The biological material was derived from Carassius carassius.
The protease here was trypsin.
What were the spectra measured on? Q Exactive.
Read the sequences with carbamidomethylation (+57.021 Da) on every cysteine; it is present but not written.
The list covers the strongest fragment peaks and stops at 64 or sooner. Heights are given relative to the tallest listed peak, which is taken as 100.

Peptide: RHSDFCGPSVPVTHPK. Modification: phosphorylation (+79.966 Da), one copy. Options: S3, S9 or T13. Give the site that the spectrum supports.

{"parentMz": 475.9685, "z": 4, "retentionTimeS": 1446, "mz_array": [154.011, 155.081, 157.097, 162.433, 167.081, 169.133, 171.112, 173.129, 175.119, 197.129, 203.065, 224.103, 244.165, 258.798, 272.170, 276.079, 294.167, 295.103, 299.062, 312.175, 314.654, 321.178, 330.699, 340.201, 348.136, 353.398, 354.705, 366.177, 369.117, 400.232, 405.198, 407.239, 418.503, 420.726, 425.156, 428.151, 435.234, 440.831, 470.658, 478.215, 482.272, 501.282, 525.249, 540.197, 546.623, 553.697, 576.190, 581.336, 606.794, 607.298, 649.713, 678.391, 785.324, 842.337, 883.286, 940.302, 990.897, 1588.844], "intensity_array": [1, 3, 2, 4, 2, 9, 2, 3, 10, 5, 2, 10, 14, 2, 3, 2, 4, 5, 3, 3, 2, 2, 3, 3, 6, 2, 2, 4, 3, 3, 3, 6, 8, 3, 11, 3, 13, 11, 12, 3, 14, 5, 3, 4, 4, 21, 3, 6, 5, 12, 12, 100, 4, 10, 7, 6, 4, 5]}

The assignment to S3 agrees with b7^2 at 470.658, b6 at 883.286 and b7 at 940.302, while the assignment to S9 does not. Ion(s) b7^2 at 470.658, y4 at 482.272 and y6 at 678.391: match for S3, no match for T13. The site is S3, and the peptide is written RHS[+79.9663]DFCGPSVPVTHPK.

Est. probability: 99%
Peak assignments: 678.391: y6, 553.697: b9-H2O^2, 244.165: y2, 482.272: y4, 435.234: int(PVTH), 470.658: b7^2, 842.337: b7-H3PO4, 169.133: int(VP-CO), 883.286: b6, 940.302: b7, 581.336: y5, 197.129: int(VP), 295.103: b6^3, 294.167: b2, 576.190: b4, 478.215: b4-H3PO4, 330.699: y6-H2O^2, 155.081: int(GP)